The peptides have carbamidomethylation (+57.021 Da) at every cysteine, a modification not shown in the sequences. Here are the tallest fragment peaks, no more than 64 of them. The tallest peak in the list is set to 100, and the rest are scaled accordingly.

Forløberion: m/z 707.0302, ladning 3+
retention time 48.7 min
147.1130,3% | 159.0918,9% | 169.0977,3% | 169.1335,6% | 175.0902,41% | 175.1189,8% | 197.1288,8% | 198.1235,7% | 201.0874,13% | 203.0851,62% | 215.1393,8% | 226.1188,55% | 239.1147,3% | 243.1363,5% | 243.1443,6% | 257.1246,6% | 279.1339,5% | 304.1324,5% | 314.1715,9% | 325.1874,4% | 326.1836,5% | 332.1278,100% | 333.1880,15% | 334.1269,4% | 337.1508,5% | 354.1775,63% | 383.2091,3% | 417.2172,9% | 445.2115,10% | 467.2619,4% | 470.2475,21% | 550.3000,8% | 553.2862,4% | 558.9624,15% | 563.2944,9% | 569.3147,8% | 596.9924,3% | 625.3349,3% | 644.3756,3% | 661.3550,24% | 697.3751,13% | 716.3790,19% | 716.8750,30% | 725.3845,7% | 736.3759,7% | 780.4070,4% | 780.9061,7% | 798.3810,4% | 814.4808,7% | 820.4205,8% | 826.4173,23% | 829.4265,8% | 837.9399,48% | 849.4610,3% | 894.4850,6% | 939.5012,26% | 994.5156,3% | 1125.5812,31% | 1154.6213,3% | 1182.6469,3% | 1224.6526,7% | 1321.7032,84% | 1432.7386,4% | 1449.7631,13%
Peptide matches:
#1 MAELPQQPVWLEQVHGTR (prob. 99%)
Modified residues: none | Chemical formula: C94H147N27O27S | Calculated mass: 2118.0680 Da | Precursor mass error: +0.3 ppm | Explained intensity: 91% | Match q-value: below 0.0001 | Protein: Purine nucleoside phosphorylase (pgeF, A0A6L9JLJ6) | Species: Photorhabdus laumondii
Annotation: 159.0918: Imm-W, 169.1335: internal PV-CO, 175.0902: a2, 175.1189: y1, 197.1288: internal PV, 198.1235: internal PQ-CO, 201.0874: internal AE, 203.0851: b2, 215.1393: internal EL-CO, 226.1188: internal PQ, 243.1363: internal EL, 257.1246: internal QQ, 304.1324: a3, 314.1715: internal AEL, 325.1874: internal QPV, 332.1278: b3, 333.1880: y3, 354.1775: internal PQQ, 383.2091: internal PVW, 417.2172: a4, 445.2115: b4, 467.2619: internal LPQQ, 470.2475: y4, 550.3000: internal PQQPV, 563.2944: y9²⁺, 569.3147: y5, 625.3349: internal PVWLE, 661.3550: y11²⁺, 697.3751: y6, 716.3790: y12-H2O²⁺, 716.8750: y12-NH3²⁺, 725.3845: y12²⁺, 736.3759: internal PQQPVW, 780.4070: y13-H2O²⁺, 780.9061: y13-NH3²⁺, 798.3810: b7, 826.4173: y7, 829.4265: y14-NH3²⁺, 837.9399: y14²⁺, 894.4850: y15²⁺, 939.5012: y8, 1125.5812: y9, 1224.6526: y10, 1321.7032: y11, 1432.7386: y12-NH3, 1449.7631: y12

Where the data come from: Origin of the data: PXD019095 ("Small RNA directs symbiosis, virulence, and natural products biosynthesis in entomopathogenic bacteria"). The biological source of the sample is Photorhabdus laumondii. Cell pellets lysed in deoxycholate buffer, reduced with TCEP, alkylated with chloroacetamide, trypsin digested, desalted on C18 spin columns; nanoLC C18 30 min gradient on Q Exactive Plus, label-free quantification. Peptides were generated by digestion with trypsin.